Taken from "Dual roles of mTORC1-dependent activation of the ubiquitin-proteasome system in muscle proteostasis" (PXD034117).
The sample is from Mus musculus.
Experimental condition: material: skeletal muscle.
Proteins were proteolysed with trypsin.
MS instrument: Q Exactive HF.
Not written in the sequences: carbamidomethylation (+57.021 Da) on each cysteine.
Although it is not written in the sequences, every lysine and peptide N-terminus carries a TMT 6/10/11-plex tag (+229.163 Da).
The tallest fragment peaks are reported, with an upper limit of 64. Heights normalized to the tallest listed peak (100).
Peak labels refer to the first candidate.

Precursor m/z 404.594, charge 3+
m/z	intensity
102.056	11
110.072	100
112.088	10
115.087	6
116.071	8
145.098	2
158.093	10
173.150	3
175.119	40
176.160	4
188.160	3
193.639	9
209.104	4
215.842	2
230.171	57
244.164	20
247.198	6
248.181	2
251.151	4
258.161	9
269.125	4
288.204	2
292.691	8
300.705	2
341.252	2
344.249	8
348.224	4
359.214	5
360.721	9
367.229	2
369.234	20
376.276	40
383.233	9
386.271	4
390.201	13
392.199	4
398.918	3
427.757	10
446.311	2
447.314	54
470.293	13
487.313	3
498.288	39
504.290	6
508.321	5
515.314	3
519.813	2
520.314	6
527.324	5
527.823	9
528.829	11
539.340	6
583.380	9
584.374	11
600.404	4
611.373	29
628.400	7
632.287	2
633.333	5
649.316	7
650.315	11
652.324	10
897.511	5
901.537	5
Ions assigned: 102.056: Imm-E, 112.088: Imm-R-NH3, 158.093: y1-NH3, 175.119: y1, 193.639: b1(2+), 230.171: intact tag, 258.161: b2(2+), 292.691: y4(2+), 386.271: b1, 398.918: prec-NH3(3+), 498.288: b2-NH3, 515.314: b2, 584.374: y4, 600.404: a3, 611.373: b3-NH3, 628.400: b3
Proposed sequence: RELRRPR
Probability: 75%
Observed mass: 1210.760 Da